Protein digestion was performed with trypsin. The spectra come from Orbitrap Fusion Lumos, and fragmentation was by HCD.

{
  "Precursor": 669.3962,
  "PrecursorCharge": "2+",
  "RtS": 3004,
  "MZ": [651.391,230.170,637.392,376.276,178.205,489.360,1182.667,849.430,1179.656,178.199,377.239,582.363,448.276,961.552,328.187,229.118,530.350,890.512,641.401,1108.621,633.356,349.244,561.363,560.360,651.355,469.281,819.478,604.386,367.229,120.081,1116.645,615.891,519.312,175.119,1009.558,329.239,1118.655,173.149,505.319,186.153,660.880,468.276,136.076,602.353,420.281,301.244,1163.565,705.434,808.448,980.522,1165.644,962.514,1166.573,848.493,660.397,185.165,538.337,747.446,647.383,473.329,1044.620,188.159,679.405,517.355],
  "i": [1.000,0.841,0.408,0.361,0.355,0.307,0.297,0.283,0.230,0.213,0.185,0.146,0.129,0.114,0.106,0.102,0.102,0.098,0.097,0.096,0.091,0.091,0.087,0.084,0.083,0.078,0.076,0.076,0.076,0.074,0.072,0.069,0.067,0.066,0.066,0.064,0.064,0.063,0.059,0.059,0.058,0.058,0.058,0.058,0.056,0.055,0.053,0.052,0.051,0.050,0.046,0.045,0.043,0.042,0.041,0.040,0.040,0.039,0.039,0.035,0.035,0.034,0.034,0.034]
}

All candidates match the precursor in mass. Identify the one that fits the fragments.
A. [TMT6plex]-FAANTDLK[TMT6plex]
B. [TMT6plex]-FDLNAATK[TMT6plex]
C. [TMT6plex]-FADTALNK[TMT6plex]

A: [TMT6plex]-FAANTDLK[TMT6plex].

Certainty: near certain, 99%
Annotation: y1 = 376.276 | y2 = 489.360 | y3 = 604.386 | y4 = 705.434 | y5 = 819.478 | y6 = 890.512 | y7 = 961.552 | b1 = 377.239 | b2 = 448.276 | b3 = 519.312 | b4 = 633.356 | b6 = 849.430 | b7 = 962.514 | a1 = 349.244 | a2 = 420.281 | prec-NH3 2+ = 660.880 | imm(F) = 120.081 | tag ion = 230.170